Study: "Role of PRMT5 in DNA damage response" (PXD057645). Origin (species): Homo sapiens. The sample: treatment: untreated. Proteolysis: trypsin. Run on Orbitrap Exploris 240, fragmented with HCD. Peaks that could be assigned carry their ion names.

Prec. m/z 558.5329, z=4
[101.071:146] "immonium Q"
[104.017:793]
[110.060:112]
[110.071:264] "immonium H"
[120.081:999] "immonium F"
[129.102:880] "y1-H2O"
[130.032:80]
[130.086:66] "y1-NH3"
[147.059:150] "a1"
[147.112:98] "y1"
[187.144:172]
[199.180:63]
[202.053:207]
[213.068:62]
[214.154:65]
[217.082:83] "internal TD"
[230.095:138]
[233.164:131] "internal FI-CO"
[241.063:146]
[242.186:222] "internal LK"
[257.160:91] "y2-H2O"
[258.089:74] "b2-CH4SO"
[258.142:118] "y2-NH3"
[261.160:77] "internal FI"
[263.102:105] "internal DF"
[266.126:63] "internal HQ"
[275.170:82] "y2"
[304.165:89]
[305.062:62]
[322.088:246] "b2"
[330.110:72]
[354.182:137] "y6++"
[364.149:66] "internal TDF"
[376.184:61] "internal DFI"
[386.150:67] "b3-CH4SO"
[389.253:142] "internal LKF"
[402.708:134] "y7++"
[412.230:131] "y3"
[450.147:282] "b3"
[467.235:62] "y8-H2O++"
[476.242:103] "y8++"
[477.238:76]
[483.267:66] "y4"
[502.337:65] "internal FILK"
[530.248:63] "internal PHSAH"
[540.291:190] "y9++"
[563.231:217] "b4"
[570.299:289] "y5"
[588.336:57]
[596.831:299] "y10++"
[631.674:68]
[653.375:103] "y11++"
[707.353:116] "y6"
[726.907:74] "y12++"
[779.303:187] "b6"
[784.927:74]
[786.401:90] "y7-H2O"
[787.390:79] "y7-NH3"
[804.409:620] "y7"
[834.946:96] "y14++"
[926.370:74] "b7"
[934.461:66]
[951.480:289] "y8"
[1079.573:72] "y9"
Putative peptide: C[Propionamide]M[Oxidation]QLTDFILKFPHSAHQK [fairly confident]
Formula: C100H155N27O27S2
Monoisotopic mass: 2230.1027 Da
Precursor mass error: -0.1 ppm
Observed mass: 2230.102 Da
Order taken from the database: C1-M2, T5-D6